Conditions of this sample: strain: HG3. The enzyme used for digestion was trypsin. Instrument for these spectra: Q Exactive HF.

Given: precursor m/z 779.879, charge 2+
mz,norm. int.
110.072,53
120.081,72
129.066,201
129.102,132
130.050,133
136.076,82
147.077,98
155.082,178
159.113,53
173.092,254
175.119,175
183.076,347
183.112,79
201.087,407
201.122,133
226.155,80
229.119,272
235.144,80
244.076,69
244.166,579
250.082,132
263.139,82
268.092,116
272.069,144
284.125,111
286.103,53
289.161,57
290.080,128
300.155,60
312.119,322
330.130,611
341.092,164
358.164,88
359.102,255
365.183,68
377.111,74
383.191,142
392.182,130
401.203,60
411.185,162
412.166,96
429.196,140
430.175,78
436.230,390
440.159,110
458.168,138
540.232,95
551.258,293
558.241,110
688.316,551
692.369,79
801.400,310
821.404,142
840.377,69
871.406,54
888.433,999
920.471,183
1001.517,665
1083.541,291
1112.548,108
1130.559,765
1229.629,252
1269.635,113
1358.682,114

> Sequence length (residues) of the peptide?
Residues: 13.

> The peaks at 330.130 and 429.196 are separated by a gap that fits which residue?
Measured gap 99.066 versus residue mass 99.068: a match to valine (V).

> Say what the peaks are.
110.07 -> H immonium, 120.08 -> F immonium, 173.09 -> a2, 175.12 -> y1, 183.08 -> b2-H2O, 183.11 -> int. LS-H2O, 201.09 -> b2, 201.12 -> int. LS, 229.12 -> int. EV, 289.16 -> y2, 300.16 -> int. AEV, 312.12 -> b3-H2O, 330.13 -> b3, 358.16 -> int. EVE, 401.20 -> y6++, 411.19 -> b4-H2O, 429.20 -> b4, 436.23 -> y3, 540.23 -> b5-H2O, 551.26 -> y4, 558.24 -> b5, 688.32 -> y5, 801.40 -> y6, 871.41 -> y7-NH3, 888.43 -> y7, 1001.52 -> y8, 1112.55 -> y9-H2O, 1130.56 -> y9, 1229.63 -> y10, 1358.68 -> y11

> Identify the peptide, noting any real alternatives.
#1 EAEVELSLHDFNR, 0.99
Likely also present: EC(cam)SVYVEYVADPK, charge 2, m/z 779.86; its peaks: 244.17 -> y2, 290.08 -> b2, 377.11 -> b3, 821.40 -> y7, 920.47 -> y8, 1083.54 -> y9, 1269.64 -> y11